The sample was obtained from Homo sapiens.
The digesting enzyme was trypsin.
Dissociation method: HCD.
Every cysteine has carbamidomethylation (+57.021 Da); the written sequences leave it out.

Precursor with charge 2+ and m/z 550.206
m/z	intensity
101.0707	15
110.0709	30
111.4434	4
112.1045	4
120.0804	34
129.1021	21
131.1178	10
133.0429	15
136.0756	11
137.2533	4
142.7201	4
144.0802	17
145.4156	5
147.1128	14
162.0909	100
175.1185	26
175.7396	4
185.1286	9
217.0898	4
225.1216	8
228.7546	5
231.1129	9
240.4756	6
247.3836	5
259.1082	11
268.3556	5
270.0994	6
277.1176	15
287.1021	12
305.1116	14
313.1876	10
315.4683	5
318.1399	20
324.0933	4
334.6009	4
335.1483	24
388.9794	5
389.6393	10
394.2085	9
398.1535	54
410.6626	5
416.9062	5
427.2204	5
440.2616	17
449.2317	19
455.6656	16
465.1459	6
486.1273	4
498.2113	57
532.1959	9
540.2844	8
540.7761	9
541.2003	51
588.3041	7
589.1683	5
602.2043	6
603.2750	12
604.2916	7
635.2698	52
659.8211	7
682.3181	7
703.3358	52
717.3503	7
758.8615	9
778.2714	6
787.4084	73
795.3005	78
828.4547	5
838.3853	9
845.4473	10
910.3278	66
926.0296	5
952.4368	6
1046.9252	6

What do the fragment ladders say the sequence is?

With m/z 550.206 and charge 2+, the precursor has a neutral mass of 1098.397 Da.

y ions read from the C-terminal end; the starting point is water plus a proton (19.018):
y1 175.1185: +156.1007 = R
y2 335.1483: +160.0298 = C(+57.02)
y3 498.2113: +163.0630 = Y
y4 635.2698: +137.0585 = H
y5 795.3005: +160.0307 = C(+57.02)
y6 910.3278: +115.0273 = D
The gap from the last y ion to the whole peptide (MH+) is 189.08, which corresponds to F with the terminal +42.01

b series, N-terminal residue first, counted from a proton (1.007):
b 305.1116: +304.1043 = a gap that this step does not resolve
b 465.1459: +160.0343 = C(+57.02)
b 602.2043: +137.0584 = H
Remaining mass between the last b ion and MH+ - H2O: 479.19 = a gap that this step does not resolve

Match: [Acetyl]-FDCHYCR, calculated mass 1098.401 Da.

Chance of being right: 0.99
Identified fragments: a1 = 162.09 | y5 = 795.30 | y6 = 910.33 | y3 = 498.21 | y5^2+ = 398.15 | y4 = 635.27 | p-18^2+ = 541.20 | Imm-F = 120.08 | Imm-H = 110.07 | y1 = 175.12 | y2 = 335.15 | y4^2+ = 318.14 | y6^2+ = 455.67 | Imm-C(cam) = 133.04 | a2 = 277.12 | b2 = 305.11 | b2-18 = 287.10 | Imm-Y = 136.08 | y5-17^2+ = 389.64 | b4 = 602.20 | y5-17 = 778.27 | b3 = 465.15